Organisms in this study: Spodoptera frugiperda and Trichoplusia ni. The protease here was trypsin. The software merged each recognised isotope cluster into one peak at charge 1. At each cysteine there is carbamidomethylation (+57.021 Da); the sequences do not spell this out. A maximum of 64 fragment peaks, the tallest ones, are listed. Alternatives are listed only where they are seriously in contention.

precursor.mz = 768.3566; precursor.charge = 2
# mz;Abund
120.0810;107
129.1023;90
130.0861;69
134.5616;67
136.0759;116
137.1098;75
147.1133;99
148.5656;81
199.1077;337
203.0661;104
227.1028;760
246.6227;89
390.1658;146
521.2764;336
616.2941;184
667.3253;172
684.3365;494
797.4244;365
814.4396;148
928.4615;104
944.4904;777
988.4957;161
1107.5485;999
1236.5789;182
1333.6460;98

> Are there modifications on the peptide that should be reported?
None.

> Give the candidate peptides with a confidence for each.
SDPEYFLYTCLK
Confidence in the match: firm

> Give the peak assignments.
* 120.0810 = immonium F
* 129.1023 = y1-H2O
* 130.0861 = y1-NH3
* 136.0759 = immonium Y
* 147.1133 = y1
* 199.1077 = internal PE-CO
* 203.0661 = b2
* 227.1028 = internal PE
* 390.1658 = internal PEY
* 521.2764 = y4
* 667.3253 = y10++
* 684.3365 = y5
* 797.4244 = y6
* 944.4904 = y7
* 1107.5485 = y8
* 1236.5789 = y9
* 1333.6460 = y10

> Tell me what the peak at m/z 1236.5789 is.
Assignment for m/z 1236.5789: y9, i.e. the last 9 residues (EYFLYTCLK), charge 1+.

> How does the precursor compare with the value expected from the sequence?
Expected m/z 768.3580; deviation -1.8 ppm.

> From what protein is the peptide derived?
RBR-type E3 ubiquitin transferase (LOC113496927, A0A7E5VUV7, Trichoplusia ni), residues 36 to 47.